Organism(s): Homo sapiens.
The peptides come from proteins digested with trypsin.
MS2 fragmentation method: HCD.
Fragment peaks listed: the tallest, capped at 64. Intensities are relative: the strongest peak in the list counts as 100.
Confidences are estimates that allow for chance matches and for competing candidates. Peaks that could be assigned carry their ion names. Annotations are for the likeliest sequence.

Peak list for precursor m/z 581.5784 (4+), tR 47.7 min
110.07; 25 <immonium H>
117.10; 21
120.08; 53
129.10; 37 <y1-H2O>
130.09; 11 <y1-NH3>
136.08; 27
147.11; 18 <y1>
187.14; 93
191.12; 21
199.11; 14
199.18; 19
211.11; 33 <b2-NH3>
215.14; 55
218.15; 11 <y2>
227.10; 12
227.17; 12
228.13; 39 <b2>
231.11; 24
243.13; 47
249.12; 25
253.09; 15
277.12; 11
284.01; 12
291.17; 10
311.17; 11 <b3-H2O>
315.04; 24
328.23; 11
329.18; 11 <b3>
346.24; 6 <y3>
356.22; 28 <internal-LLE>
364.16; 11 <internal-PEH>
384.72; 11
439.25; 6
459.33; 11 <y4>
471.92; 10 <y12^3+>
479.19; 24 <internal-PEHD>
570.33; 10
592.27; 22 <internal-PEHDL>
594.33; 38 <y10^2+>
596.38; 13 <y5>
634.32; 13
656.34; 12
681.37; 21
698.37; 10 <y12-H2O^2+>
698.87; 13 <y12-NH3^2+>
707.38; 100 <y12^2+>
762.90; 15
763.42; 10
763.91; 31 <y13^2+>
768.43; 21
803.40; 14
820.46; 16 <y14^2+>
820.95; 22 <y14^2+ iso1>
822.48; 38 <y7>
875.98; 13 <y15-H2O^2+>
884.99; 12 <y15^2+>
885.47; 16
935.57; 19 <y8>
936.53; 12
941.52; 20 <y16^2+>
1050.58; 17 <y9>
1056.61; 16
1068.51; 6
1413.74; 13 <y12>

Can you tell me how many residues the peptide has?
It contains 20 residues.

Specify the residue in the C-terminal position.
The residue is lysine (K).

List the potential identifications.
VQTLLELLPEHDLPEHLKAK, probability 0.99

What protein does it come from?
Lactosylceramide alpha-2,3-sialyltransferase (ST3GAL5, Q9UNP4), residues 171 to 190.

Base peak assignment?
The signal at m/z 707.38 corresponds to y12^2+, namely the last 12 residues (PEHDLPEHLKAK), charge 2+.

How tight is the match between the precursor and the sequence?
Theoretical m/z = 581.5810, thus error = -4.4 ppm.